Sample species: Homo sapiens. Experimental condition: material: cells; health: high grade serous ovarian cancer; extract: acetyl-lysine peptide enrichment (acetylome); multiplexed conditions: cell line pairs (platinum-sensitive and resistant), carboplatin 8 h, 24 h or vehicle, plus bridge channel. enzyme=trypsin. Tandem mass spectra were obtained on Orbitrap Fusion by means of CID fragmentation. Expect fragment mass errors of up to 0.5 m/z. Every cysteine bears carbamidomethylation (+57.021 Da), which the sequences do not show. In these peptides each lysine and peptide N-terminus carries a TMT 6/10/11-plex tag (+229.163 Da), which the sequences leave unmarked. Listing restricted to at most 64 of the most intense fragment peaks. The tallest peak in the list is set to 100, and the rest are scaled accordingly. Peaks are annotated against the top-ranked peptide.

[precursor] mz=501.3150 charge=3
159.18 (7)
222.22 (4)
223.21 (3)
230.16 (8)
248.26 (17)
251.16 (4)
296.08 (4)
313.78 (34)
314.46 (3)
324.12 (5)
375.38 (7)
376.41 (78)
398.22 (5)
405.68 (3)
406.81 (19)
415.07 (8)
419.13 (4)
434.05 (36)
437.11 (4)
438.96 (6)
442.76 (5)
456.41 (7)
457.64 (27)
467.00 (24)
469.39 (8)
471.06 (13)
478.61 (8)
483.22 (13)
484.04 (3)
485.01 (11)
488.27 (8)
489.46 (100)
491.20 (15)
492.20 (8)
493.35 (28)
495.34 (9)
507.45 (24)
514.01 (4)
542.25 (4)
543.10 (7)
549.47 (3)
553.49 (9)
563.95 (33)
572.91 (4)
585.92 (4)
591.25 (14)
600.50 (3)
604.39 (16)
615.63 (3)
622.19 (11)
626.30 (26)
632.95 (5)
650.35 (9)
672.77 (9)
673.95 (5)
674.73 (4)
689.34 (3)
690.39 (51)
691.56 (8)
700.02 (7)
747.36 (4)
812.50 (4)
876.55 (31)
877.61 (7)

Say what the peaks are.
[(376.41, "y1"), (489.46, "y2"), (626.30, "y3"), (313.78, "y3^2"), (812.50, "y4"), (406.81, "y4^2"), (456.41, "y5^2"), (591.25, "b3"), (690.39, "b4"), (876.55, "b5"), (507.45, "b6^2"), (495.34, "precursor-18^3"), (159.18, "imm W"), (691.56, "b4 iso1"), (877.61, "b5 iso1")]

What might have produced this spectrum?
FTIVWHLK
Conf.: secure

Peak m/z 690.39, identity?
At m/z 690.39 the ion is b4, which denotes the first 4 residues (FTIV), charge 1+.

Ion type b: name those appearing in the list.
b3, b4, b5 and b6.